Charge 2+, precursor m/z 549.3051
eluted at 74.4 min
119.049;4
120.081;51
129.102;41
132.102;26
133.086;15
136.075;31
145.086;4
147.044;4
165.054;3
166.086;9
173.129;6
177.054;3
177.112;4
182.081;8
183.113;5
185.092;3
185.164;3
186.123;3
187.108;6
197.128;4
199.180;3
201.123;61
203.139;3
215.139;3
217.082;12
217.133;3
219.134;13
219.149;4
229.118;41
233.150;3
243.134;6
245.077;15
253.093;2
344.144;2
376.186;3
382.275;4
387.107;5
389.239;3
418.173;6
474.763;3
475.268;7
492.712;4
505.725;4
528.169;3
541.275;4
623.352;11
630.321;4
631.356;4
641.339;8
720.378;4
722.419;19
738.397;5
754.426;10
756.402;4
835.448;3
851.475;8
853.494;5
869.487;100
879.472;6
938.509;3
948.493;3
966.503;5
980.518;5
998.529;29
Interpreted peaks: 132.102: y1, 219.134: y2, 623.352: y5, 722.419: y6, 869.487: y7, 998.529: y8, 229.118: b2, 376.186: b3, 631.356: b5, 879.472: b7, 966.503: b8, 851.475: y7-H2O, 980.518: y8-H2O, 948.493: b8-H2O, 201.123: a2, 938.509: a8, 120.081: Imm-F
Candidate: VEFVRFTSL
Match probability: 0.99
Also possible: none found
Elemental formula: C52H80N12O14; Theoretical neutral mass: 1096.5917 Da; Precursor error: +3.6 ppm; Matched intensity: 57%; Cleavages seen: 7 of 8; From protein: Nurim (NRM, Q8IXM6); Neutral mass: 1096.596 Da

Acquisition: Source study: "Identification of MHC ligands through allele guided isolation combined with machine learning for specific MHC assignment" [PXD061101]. The biological source of the sample is Homo sapiens. The sample: strain: LP-1; material: cell line MHC class I immunopeptides; extract: 35% acetonitrile C18 elution. Which protease was used? None; the peptides were measured undigested. Fragmentation: HCD; instrument: Q Exactive.